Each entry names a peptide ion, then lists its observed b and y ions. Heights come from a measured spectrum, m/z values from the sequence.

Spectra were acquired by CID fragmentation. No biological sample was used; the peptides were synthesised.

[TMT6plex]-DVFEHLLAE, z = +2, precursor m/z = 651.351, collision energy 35
345.197 (0.01) "b1";
429.221 (0.88) "b5(2+)";
444.266 (0.01) "b2";
445.266 (0.01) "y4";
485.763 (1.00) "b6(2+)";
542.305 (0.89) "b7(2+)";
577.824 (0.84) "b8(2+)";
582.325 (0.02) "y5";
591.334 (0.02) "b3";
720.377 (0.16) "b4";
857.435 (0.12) "b5";
858.436 (0.06) "y7";
970.520 (0.06) "b6"

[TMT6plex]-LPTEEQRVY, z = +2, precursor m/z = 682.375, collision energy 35
281.150 (0.02) "y2";
343.254 (0.39) "b1";
437.251 (0.02) "y3";
440.307 (0.01) "b2";
511.251 (0.03) "y8(2+)";
541.355 (0.04) "b3";
542.303 (0.37) "b7(2+)";
565.309 (0.37) "y4";
591.838 (0.37) "b8(2+)";
670.397 (0.16) "b4";
694.352 (0.09) "y5";
799.440 (0.39) "b5";
823.394 (0.02) "y6";
924.442 (0.02) "y7";
927.498 (0.06) "b6";
1021.495 (1.00) "y8"

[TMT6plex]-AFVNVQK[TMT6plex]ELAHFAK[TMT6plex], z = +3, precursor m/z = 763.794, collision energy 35
301.207 (0.10) "b1";
366.224 (0.02) "y4(2+)";
376.276 (0.27) "y1";
401.742 (0.02) "y5(2+)";
447.313 (0.21) "y2";
448.276 (0.13) "b2";
547.344 (0.08) "b3";
594.381 (0.30) "y3";
623.390 (0.16) "b7(2+)";
661.387 (0.12) "b4";
687.911 (0.56) "b8(2+)";
701.435 (0.19) "y8(2+)";
731.440 (1.00) "y4";
744.453 (0.75) "b9(2+)";
779.971 (0.30) "b10(2+)";
802.477 (0.20) "y5";
814.998 (0.10) "y10(2+)";
848.501 (0.39) "b11(2+)";
872.020 (0.13) "y11(2+)";
888.514 (0.07) "b6";
915.561 (0.14) "y6";
922.035 (0.26) "b12(2+)";
957.554 (0.09) "b13(2+)";
995.088 (0.23) "y13(2+)";
1044.604 (0.07) "y7";
1245.772 (0.02) "b7";
1374.815 (0.02) "b8";
1401.862 (0.02) "y8";
1487.899 (0.02) "b9";
1558.936 (0.02) "b10"

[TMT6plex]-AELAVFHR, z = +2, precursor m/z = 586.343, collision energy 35
175.119 (0.24) "y1";
301.207 (0.18) "b1";
312.178 (0.09) "y2";
430.250 (0.48) "b2";
459.246 (0.14) "y3";
499.287 (0.22) "b7(2+)";
543.334 (0.38) "b3";
558.315 (0.16) "y4";
614.371 (0.46) "b4";
629.352 (0.20) "y5";
713.440 (0.90) "b5";
742.436 (0.53) "y6";
860.508 (1.00) "b6";
871.478 (0.30) "y7";
997.567 (0.55) "b7"

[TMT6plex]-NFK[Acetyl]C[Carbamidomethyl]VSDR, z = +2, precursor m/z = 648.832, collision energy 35
290.146 (0.03) "y2";
344.213 (0.24) "b1";
377.178 (0.08) "y3";
411.212 (0.02) "b4(2+)";
460.747 (0.04) "b5(2+)";
476.246 (0.08) "y4";
477.229 (0.02) "y7(2+)";
491.282 (0.17) "b2";
504.263 (0.05) "b6(2+)";
636.277 (0.14) "y5";
661.387 (0.32) "b3";
806.383 (0.16) "y6";
821.418 (0.28) "b4";
920.486 (0.34) "b5";
953.451 (0.29) "y7";
1007.518 (0.12) "b6";
1122.545 (1.00) "b7"

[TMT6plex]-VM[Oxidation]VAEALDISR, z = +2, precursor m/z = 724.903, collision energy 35
329.239 (0.20) "b1";
375.235 (1.00) "y3";
674.383 (0.40) "y6";
775.422 (0.20) "b5";
1074.570 (1.00) "b8";
1120.567 (0.20) "y10"

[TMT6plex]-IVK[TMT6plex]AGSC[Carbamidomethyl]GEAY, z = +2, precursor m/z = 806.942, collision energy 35
343.254 (0.06) "b1";
442.323 (0.04) "b2";
464.323 (0.02) "b5(2+)";
507.839 (0.03) "b6(2+)";
587.855 (0.07) "b7(2+)";
616.365 (0.08) "b8(2+)";
680.887 (1.00) "b9(2+)";
716.405 (0.48) "b10(2+)";
743.266 (0.02) "y7";
799.581 (0.04) "b3";
870.618 (0.04) "b4";
927.639 (0.03) "b5";
1014.671 (0.03) "b6";
1171.562 (0.07) "y9";
1270.630 (0.10) "y10"